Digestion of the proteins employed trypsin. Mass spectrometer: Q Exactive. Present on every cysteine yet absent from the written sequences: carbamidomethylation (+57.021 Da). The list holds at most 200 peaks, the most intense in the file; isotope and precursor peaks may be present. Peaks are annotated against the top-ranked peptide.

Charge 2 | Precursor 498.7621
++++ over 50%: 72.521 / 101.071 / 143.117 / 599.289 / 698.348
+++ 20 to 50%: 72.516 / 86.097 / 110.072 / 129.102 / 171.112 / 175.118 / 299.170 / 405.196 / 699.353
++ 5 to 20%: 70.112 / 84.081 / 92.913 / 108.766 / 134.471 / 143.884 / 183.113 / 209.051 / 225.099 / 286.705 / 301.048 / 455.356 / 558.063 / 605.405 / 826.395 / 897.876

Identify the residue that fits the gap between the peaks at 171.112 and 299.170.
The gap comes to 128.058. The residue that fits is glutamine (Q), residue mass 128.059.

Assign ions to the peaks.
175.118 y1 +R, 599.289 y5, 698.348 y6 +V, 171.112 b2 +GL, 299.170 b3 +Q, 405.196 y7-17^2, 143.117 a2, 225.099 SH internal, 86.097 imm L/I, 101.071 imm Q, 110.072 imm H, 699.353 y6+i

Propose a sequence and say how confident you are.
GLQVSHAER
Confidence: confident

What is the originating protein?
Uncharacterized protein (NITMOv2_4842, A0A0K2GJS9), residues 211 to 219.

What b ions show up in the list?
b2 and b3.

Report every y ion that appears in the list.
y1, y5 and y6.